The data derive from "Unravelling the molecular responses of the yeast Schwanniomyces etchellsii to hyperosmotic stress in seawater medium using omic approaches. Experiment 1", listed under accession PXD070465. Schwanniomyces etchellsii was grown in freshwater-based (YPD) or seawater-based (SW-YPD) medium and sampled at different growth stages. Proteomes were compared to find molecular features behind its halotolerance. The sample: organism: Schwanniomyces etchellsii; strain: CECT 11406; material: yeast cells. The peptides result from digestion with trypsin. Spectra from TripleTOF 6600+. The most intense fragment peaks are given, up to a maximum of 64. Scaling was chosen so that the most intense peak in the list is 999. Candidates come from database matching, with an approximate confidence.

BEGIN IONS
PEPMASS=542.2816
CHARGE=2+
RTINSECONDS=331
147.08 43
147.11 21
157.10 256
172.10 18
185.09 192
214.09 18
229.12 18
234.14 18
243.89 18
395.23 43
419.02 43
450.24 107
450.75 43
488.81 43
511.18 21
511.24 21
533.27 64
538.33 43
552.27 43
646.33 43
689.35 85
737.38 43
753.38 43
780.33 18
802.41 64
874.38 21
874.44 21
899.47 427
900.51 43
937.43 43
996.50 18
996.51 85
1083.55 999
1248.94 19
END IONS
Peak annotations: 147.11 [y1 +K], 552.27 [y5], 689.35 [y6 +H], 802.41 [y7 +L], 899.47 [y8 +P], 450.24 [y8++], 996.51 [y9 +P], 185.09 [b2 +SP], 395.23 [b4 +PL], 646.33 [b6 +HN], 937.43 [b9 +AGY], 157.10 [a2], 533.27 [precursor-H2O++], 1083.55 [precursor]
Matches:
1. SPPLHNAGYK: 99%
Modifications: none | Error: -2.1 ppm | Neutral mass: 1082.549 Da